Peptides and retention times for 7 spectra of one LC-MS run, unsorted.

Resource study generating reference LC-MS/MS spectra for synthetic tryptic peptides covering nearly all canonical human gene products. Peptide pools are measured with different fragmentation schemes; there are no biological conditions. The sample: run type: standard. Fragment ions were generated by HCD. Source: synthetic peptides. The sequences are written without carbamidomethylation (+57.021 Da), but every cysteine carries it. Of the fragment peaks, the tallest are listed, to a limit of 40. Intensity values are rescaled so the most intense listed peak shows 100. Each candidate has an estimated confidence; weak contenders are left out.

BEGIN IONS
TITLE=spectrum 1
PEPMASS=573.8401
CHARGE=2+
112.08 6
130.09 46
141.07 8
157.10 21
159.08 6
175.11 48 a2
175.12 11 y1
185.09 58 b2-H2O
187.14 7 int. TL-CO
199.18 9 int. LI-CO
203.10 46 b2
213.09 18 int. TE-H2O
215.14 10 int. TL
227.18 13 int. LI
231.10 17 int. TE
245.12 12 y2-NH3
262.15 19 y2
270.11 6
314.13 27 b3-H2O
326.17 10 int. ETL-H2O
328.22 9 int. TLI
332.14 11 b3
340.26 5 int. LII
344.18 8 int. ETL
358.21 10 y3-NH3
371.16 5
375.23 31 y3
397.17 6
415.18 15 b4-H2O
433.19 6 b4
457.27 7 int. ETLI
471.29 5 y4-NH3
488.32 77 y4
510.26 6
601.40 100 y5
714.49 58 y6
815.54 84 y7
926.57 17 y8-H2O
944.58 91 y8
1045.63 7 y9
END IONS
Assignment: TTETLIILSR, 0.99
tR = 41.3 min

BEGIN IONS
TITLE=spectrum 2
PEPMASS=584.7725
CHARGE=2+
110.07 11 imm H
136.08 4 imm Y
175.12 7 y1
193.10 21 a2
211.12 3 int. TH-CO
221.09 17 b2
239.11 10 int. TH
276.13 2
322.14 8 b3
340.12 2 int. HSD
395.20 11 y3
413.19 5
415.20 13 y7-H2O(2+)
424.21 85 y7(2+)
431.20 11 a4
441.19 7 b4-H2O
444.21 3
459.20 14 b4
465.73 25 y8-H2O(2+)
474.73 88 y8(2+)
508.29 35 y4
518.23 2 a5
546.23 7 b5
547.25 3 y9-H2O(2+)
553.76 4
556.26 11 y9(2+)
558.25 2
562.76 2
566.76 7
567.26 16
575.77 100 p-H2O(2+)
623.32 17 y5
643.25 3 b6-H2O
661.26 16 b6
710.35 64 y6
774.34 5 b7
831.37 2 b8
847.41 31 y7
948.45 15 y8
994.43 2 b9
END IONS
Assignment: GYTHSDIGYR, 0.99
tR = 19.5 min

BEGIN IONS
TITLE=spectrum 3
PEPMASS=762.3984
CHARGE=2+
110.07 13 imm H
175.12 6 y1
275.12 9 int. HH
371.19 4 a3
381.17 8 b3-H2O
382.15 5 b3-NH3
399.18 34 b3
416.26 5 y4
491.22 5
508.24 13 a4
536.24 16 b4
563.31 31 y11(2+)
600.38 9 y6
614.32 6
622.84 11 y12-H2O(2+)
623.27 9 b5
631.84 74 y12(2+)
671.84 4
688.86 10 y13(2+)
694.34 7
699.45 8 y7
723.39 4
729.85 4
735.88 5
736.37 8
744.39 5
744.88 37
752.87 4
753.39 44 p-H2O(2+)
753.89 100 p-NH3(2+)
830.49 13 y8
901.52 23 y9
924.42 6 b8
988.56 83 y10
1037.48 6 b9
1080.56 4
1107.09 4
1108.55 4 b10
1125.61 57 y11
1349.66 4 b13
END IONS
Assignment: FNHHSAMVLAAGLR, 0.99
tR = 30.6 min

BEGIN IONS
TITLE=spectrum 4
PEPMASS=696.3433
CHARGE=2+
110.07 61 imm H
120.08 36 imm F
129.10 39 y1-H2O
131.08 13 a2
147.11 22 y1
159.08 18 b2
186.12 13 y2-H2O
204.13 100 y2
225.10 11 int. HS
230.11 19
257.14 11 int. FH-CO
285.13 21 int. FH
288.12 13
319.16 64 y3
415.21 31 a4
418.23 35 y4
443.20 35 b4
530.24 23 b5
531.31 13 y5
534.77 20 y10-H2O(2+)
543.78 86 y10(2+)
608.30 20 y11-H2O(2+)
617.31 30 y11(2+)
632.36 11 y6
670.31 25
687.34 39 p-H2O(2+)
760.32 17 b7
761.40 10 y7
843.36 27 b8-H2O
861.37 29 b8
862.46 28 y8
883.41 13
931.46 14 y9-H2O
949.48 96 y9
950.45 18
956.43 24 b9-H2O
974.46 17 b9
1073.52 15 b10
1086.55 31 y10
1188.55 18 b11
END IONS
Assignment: SAFHSTETIVDGK, 0.99
tR = 25.0 min

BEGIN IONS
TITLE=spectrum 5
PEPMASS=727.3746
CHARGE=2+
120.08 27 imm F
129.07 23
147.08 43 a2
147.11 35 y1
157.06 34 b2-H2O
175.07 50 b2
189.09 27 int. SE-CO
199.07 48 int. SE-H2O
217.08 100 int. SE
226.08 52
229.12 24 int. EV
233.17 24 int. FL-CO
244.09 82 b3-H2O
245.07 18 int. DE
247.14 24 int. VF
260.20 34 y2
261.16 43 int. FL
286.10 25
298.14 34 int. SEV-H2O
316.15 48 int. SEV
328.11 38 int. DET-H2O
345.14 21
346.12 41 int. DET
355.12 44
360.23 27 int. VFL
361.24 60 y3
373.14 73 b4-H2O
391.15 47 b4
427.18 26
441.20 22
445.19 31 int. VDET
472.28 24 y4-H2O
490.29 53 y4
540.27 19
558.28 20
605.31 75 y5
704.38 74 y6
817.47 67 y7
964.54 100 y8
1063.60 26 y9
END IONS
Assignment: SSSEVFLVDETLK, 0.99
tR = 43.0 min

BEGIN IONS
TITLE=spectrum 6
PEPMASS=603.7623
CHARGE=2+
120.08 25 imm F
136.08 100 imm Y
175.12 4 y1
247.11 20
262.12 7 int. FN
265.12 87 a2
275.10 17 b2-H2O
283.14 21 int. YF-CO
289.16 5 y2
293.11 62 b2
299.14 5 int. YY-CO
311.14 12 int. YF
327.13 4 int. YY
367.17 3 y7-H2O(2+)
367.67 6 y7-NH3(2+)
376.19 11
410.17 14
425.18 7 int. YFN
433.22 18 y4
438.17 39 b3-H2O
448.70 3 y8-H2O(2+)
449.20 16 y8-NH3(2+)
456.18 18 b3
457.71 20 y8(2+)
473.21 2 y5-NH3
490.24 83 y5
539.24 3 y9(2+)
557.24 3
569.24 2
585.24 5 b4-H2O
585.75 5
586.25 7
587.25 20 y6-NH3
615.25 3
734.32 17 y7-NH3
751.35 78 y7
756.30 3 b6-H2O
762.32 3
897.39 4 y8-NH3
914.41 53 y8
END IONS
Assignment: EYYFNGGSNR, 0.99
tR = 25.6 min

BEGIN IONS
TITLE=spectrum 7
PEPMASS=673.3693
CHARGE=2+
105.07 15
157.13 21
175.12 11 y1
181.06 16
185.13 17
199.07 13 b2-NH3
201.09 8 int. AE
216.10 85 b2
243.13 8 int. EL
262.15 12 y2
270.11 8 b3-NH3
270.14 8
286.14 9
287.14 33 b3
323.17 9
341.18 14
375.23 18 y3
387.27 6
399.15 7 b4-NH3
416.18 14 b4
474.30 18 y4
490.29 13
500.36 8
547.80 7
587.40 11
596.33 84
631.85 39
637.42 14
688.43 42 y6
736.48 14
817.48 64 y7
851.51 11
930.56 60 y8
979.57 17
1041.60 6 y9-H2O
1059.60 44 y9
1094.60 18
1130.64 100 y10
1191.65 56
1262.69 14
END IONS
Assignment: SQAELETLVLSR, 0.99
tR = 42.2 min